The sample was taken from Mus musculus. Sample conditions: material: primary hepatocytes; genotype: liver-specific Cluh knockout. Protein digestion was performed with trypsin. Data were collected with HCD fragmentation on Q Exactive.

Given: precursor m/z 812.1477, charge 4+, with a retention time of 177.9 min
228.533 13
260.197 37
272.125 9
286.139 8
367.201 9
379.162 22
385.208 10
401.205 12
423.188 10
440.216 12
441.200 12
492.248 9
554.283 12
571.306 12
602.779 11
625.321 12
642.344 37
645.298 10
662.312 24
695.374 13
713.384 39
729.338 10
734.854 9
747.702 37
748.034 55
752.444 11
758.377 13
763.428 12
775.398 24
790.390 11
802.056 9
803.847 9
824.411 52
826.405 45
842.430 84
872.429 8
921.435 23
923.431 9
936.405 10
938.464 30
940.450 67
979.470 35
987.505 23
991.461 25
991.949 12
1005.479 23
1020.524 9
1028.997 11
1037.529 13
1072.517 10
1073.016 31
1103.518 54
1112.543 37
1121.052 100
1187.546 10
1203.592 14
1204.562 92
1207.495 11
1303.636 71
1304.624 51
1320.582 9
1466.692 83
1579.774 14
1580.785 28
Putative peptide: QIDTLAAEYPSVTNYLYVTYNGQEHDIK, 0.99
Error: +1.6 ppm
Share of listed intensity explained: 73%
Protein match: Carbamoyl-phosphate synthase [ammonia], mitochondrial (Cps1, Q8C196)
Protein's organism: Mus musculus
Precursor neutral mass: 3244.562 Da
Fragment ions:
260.197 y2
826.405 y7
940.450 y8
1103.518 y9
1204.562 y10
602.779 y10²⁺
1303.636 y11
1466.692 y12
1579.774 y13
790.390 y13²⁺
979.470 y16²⁺
1028.997 y17²⁺
1072.517 y18²⁺
1121.052 y19²⁺
747.702 y19³⁺
802.056 y20³⁺
571.306 b5
642.344 b6
713.384 b7
842.430 b8
1005.479 b9
923.431 y8-NH3
1187.546 y10-NH3
1112.543 y19-NH3²⁺
440.216 b4-H2O
441.200 b4-NH3
554.283 b5-NH3
625.321 b6-NH3
695.374 b7-H2O
824.411 b8-H2O
272.125 int. AAE
379.162 int. TNY
385.208 int. LAAE
401.205 int. DTLA
492.248 int. TNYL
662.312 int. PSVTNY
748.034 y19³⁺+i